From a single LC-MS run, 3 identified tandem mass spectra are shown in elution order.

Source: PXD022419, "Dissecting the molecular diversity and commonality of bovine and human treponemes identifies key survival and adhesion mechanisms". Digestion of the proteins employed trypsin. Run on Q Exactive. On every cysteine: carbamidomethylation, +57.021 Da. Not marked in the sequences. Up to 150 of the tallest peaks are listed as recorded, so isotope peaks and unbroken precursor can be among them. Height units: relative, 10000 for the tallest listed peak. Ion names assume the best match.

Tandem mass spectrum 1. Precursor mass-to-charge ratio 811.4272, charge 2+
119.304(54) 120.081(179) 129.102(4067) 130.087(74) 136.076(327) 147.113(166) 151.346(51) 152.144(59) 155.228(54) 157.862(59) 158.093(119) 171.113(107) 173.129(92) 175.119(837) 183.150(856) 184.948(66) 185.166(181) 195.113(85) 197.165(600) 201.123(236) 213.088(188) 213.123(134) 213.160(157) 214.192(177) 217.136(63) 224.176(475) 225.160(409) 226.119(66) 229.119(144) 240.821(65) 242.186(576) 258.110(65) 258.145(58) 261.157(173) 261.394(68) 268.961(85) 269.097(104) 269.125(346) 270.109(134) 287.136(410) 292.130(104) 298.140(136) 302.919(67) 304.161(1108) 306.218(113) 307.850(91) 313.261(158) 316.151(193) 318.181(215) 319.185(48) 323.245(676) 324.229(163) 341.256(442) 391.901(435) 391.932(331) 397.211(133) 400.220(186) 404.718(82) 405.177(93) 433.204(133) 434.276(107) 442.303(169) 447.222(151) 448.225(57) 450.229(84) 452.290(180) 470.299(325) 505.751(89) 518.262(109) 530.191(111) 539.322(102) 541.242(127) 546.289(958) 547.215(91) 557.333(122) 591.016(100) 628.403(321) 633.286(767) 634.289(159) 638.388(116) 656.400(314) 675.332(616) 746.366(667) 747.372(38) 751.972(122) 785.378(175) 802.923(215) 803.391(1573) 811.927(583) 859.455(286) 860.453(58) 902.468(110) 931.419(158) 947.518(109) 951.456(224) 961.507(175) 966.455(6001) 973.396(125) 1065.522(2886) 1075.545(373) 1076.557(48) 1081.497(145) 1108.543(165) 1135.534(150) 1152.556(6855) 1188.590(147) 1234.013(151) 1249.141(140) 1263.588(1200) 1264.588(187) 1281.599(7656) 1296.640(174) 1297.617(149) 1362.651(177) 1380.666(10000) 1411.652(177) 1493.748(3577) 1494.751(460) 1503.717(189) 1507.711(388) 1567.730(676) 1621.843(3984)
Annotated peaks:
175.119  y(1) +R
304.161  y(2) +E
433.204  y(3) +E
546.289  y(4) +L
675.332  y(5) +E
803.391  y(6) +Q
966.455  y(7) +Y
1065.522  y(8) +V
1152.556  y(9) +S
1281.599  y(10) +E
1380.666  y(11) +V
1493.748  y(12) +L
242.186  b(2) +KL
341.256  b(3) +V
470.299  b(4) +E
557.333  b(5) +S
656.400  b(6) +V
947.518  b(8) +YQ
158.093  y(1)-17
287.136  y(2)-17
785.378  y(6)-18
1135.534  y(9)-17
1263.588  y(10)-18
1362.651  y(11)-18
224.176  b(2)-18
225.160  b(2)-17
323.245  b(3)-18
324.229  b(3)-17
452.290  b(4)-18
539.322  b(5)-18
638.388  b(6)-18
214.192  a(2)
313.261  a(3)
442.303  a(4)
628.403  a(6)
1621.843  prec
185.166  LV-28 internal
201.123  VE-28 internal
213.160  LV internal
229.119  VE internal
258.110  QE internal
292.130  YQ internal
298.140  VES-18 internal
316.151  VES internal
136.076  imm. Y
1264.588  y(10)-18 iso1
1494.751  y(12) iso1
Sequence: KLVESVYQELEER, 0.99
Mods: none
Elemental formula: C71H116N18O25
Calculated monoisotopic mass: 1620.8359 Da
Bonds covered: 12 of 12
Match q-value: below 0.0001
Source protein: Phosphoenolpyruvate-protein phosphotransferase (ptsI, A0A0B7GSZ7)
Probable co-eluting peptide: LPDGYNTLIGENGEK/2 at m/z 810.40, with y(1) 147.113, y(4) 447.222, y(6) 633.286, y(7) 746.366, y(8) 859.455

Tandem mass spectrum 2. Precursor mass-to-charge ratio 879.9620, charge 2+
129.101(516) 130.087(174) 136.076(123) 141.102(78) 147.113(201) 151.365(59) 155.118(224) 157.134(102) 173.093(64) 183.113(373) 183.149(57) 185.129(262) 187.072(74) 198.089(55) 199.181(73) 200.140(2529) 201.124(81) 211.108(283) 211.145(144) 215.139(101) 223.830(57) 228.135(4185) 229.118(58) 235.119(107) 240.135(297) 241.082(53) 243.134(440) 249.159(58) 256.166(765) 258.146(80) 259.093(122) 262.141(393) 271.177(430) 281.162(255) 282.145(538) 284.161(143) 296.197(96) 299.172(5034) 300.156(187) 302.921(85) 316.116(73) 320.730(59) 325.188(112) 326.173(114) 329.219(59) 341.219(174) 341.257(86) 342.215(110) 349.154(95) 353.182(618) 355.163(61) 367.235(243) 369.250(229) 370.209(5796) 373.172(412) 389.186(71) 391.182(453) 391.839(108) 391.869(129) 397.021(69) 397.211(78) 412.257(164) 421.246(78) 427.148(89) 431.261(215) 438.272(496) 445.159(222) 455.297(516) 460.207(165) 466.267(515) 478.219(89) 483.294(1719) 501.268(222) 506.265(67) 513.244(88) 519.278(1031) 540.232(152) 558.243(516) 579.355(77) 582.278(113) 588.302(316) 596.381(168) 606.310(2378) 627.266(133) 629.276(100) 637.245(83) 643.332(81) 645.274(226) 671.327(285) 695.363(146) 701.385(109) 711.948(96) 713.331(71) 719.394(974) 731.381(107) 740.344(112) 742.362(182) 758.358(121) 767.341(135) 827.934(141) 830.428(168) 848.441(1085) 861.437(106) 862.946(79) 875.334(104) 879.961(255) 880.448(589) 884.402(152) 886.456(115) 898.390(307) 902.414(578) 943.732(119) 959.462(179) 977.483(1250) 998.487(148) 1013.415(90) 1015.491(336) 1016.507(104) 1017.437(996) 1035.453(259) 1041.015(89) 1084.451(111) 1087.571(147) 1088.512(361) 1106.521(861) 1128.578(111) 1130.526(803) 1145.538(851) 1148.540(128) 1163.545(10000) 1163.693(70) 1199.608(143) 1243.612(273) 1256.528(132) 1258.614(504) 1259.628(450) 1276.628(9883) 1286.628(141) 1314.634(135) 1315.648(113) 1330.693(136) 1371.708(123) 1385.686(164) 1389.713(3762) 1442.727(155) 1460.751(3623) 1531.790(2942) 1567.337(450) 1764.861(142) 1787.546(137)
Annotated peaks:
147.113  y(1) +K
262.141  y(2) +D
391.182  y(3) +E
519.278  y(4) +K
606.310  y(5) +S
719.394  y(6) +L
848.441  y(7) +E
977.483  y(8) +E
1106.521  y(9) +E
1163.545  y(10) +G
582.278  y(10)^2+
1276.628  y(11) +I
1389.713  y(12) +I
695.363  y(12)^2+
1460.751  y(13) +A
1531.790  y(14) +A
228.135  b(2) +NL
299.172  b(3) +A
370.209  b(4) +A
483.294  b(5) +I
596.381  b(6) +I
129.101  y(1)-18
130.087  y(1)-17
373.172  y(3)-18
501.268  y(4)-18
588.302  y(5)-18
701.385  y(6)-18
830.428  y(7)-18
959.462  y(8)-18
1088.512  y(9)-18
1145.538  y(10)-18
1258.614  y(11)-18
1371.708  y(12)-18
211.108  b(2)-17
281.162  b(3)-18
282.145  b(3)-17
353.182  b(4)-17
466.267  b(5)-17
579.355  b(6)-17
200.140  a(2)
271.177  a(3)
342.215  a(4)
455.297  a(5)
879.961  prec^2+
157.134  LA-28 internal
183.113  LS-18 internal
185.129  LA internal
187.072  GE internal
201.124  LS internal
215.139  EL-28 internal
240.135  KE-18 internal
241.082  EE-18 internal
243.134  EL internal
256.166  LAA internal
258.146  KE internal
259.093  EE internal
300.156  IGE internal
316.116  GEE internal
329.219  LSK internal
369.250  LAAI internal
445.159  GEEE internal
460.207  SKED internal
1259.628  y(11)-18 iso1
Sequence: NLAAIIGEEELSKEDK, 0.99
Mods: none
Elemental formula: C75H127N19O29
Calculated monoisotopic mass: 1757.9047 Da
Bonds covered: 14 of 15
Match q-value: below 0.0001
Source protein: V-type ATP synthase beta chain (atpB, A0A0B7GQB5)

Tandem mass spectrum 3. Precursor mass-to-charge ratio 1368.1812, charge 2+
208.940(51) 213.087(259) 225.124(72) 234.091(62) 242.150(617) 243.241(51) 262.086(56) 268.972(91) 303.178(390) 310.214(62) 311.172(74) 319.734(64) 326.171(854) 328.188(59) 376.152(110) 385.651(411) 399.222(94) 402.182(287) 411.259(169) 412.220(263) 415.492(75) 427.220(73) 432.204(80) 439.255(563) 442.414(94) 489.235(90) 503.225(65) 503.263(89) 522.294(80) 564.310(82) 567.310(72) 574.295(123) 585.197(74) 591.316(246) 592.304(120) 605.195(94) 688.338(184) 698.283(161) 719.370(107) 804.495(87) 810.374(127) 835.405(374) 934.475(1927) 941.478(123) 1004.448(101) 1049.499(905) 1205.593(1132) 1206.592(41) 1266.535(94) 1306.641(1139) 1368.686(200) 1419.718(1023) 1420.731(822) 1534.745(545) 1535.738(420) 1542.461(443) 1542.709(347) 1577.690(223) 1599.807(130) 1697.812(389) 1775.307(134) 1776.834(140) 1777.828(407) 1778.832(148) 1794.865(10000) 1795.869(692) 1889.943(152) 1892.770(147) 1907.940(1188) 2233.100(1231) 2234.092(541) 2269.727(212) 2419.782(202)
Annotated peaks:
303.178  y(2) +QR
503.263  y(4) +AE
574.295  y(5) +A
688.338  y(6) +N
835.405  y(7) +F
934.475  y(8) +V
1049.499  y(9) +D
1205.593  y(11) +GV
1306.641  y(12) +T
1419.718  y(13) +I
1534.745  y(14) +D
1697.812  y(15) +Y
1794.865  y(16) +P
1907.940  y(17) +L
242.150  b(2) +IQ
402.182  b(3) +C
503.225  b(4) +T
941.478  b(8)
2233.100  b(20)
1777.828  y(16)-17
1889.943  y(17)-18
225.124  b(2)-17
698.283  b(6)-17
810.374  b(7)-18
213.087  PD internal
234.091  CT-28 internal
262.086  CT internal
326.171  PDL internal
376.152  PYD internal
427.220  TPDL internal
439.255  PDLL internal
489.235  LPYD internal
1206.592  y(11) iso1
1420.731  y(13) iso1
1535.738  y(14) iso1
1778.832  y(16)-17 iso1
1795.869  y(16) iso1
2234.092  b(20) iso1
Sequence: IQCTPDLLPYDITGVDVFNAAEQR, 0.90
Mods: only the fixed ones
Elemental formula: C120H187N31O40S
Calculated monoisotopic mass: 2734.3272 Da
Bonds covered: 17 of 23
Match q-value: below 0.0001
Source protein: AAA family ATPase (FUT82_07775, A0A0B7GPG1)